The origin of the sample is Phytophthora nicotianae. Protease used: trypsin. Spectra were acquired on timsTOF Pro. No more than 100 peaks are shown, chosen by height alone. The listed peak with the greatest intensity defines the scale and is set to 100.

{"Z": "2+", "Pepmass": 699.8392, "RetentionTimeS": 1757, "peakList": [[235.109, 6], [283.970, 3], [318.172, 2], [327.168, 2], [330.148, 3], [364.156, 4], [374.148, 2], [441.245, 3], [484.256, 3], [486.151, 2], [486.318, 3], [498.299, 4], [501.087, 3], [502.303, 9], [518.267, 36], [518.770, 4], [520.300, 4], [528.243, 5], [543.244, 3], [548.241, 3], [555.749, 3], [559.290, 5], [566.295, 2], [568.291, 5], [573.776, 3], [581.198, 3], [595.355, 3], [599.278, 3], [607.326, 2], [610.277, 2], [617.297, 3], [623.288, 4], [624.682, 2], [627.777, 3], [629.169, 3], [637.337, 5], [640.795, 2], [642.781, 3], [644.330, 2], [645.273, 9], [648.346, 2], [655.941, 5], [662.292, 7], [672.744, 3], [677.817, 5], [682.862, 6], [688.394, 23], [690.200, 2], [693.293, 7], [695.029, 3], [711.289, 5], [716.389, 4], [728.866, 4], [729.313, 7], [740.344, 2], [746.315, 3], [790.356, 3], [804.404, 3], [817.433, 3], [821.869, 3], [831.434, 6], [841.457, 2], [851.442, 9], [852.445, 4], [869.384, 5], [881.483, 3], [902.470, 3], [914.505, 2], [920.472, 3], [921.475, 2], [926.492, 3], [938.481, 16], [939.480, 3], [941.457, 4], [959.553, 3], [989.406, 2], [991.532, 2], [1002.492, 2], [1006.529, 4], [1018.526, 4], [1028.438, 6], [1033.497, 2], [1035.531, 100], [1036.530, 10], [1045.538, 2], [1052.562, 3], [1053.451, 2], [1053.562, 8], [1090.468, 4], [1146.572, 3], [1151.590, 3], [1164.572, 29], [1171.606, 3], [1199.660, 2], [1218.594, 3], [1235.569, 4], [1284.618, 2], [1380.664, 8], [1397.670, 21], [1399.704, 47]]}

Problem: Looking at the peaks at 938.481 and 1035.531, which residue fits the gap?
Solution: For a gap of 97.050, the match is proline (P), with residue mass 97.053.

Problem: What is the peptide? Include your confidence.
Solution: YAEPSYWEVVR, probability 99%

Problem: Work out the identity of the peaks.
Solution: 235.109 [b2], 364.156 [b3], 502.303 [y4], 518.267 [y8++], 518.770 [y8++ M+1], 548.241 [b5], 573.776 [y9-H2O++], 688.394 [y5], 693.293 [b6-H2O], 711.289 [b6], 851.442 [y6], 852.445 [y6 M+1], 920.472 [y7-H2O], 921.475 [y7-H2O M+1], 938.481 [y7], 939.480 [y7 M+1], 1035.531 [y8], 1036.530 [y8 M+1], 1146.572 [y9-H2O], 1164.572 [y9], 1218.594 [y10-NH3]

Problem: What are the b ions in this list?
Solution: b2, b3, b5 and b6.